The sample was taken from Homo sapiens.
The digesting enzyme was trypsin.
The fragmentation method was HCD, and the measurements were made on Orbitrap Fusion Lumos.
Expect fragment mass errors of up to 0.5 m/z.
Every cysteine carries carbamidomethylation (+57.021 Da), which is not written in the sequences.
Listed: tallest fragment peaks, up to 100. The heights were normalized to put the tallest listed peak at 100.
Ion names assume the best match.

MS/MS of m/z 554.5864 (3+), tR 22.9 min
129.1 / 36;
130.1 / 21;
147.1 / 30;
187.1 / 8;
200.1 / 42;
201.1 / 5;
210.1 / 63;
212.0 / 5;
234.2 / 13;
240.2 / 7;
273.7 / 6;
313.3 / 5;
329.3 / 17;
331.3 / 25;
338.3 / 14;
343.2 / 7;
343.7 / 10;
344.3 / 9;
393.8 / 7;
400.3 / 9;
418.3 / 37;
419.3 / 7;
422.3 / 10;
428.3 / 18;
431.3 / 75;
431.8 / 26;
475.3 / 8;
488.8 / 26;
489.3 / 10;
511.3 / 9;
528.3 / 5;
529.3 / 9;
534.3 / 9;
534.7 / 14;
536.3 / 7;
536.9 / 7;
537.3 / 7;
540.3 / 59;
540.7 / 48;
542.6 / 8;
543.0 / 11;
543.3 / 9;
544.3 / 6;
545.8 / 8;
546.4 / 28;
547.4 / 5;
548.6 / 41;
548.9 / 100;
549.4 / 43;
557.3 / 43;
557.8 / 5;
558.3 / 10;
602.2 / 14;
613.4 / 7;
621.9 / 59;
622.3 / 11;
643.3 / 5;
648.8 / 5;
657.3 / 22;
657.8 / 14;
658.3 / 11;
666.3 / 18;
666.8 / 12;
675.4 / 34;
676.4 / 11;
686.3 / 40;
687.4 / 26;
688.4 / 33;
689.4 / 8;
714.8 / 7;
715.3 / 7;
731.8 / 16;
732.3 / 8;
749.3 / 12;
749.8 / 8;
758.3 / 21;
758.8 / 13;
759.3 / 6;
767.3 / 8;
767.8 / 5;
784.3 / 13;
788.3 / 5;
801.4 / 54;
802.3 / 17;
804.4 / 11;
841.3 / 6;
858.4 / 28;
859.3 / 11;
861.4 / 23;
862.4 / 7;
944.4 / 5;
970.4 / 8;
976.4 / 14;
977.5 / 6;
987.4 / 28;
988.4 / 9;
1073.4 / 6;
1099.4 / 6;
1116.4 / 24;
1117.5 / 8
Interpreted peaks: 147.1: y1, 234.2: y2, 331.3: y3, 418.3: y4, 546.4: y5, 273.7: y5^2+, 675.4: y6, 338.3: y6^2+, 804.4: y7, 861.4: y8, 431.3: y8^2+, 976.4: y9, 488.8: y9^2+, 731.8: y13^2+, 200.1: b1, 428.3: b3, 557.3: b4, 686.3: b5, 343.7: b5^2+, 801.4: b6, 858.4: b7, 987.4: b8, 1116.4: b9, 666.3: b11^2+, 714.8: b12^2+, 758.3: b13^2+, 129.1: y1-H2O, 313.3: y3-H2O, 528.3: y5-H2O, 393.8: y7-H2O^2+, 784.3: b6-NH3, 841.3: b7-NH3, 1099.4: b9-NH3, 749.3: b13-H2O^2+, 400.3: a3 or y4-H2O, 529.3: y5-NH3 or a4, 657.3: y6-H2O or b11-H2O^2+, 548.9: prec-H2O^3+, 419.3: y4 isotope, 547.4: y5 isotope, 676.4: y6 isotope, 802.3: b6 isotope, 859.3: b7 isotope, 862.4: y8 isotope, 977.5: y9 isotope, 988.4: b8 isotope, 1117.5: b9 isotope
Assignment: (carb)-RPMEEDGEEKSPSK [moderate, 80%]